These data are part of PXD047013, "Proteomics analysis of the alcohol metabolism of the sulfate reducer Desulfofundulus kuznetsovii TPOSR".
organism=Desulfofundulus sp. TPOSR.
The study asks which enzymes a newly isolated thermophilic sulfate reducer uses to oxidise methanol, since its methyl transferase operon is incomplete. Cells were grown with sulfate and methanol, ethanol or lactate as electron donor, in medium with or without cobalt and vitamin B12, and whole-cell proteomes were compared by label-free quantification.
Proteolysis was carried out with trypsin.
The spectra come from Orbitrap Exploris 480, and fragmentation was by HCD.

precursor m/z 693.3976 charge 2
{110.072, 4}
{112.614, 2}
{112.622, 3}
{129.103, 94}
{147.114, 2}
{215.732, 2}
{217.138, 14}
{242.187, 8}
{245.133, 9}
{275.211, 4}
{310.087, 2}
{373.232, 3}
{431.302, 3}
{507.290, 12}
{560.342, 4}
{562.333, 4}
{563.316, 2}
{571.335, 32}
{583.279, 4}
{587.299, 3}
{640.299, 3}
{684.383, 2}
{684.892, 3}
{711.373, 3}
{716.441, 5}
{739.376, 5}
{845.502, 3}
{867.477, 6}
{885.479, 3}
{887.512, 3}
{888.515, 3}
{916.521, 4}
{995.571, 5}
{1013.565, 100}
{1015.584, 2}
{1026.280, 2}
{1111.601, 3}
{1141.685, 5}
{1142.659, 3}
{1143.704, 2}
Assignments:
147.114 y1 +K
275.211 y2 +K
431.302 y4 +GV
560.342 y5 +E
716.441 y7 +GV
916.521 y9 +AE
1013.565 y10 +P
507.290 y10^2
1141.685 y11 +K
571.335 y11^2
245.133 b2 +ML
373.232 b3 +K
1111.601 b11
129.103 y1-H2O
995.571 y10-H2O
562.333 y11-H2O^2
217.138 a2
684.383 prec-H2O^2
684.892 prec-NH3^2
242.187 int(LK)
583.279 int(PAEGVE)
Peptide candidates:
1. MLKPAEGVEGVKK	very strong, 99%
Modified residues: none
Formula: C61H108N16O18S
Theoretical neutral mass: 1384.7748 Da
Precursor error: +4.2 ppm
Bonds covered: 8 of 12
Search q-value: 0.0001
From protein: Fumarate hydratase subunit alpha (SAMN02745219_00424, A0A1M6BKT2)
Residues the ladder does not order: M1-L2, A5-E6, G7-V8, G10-V11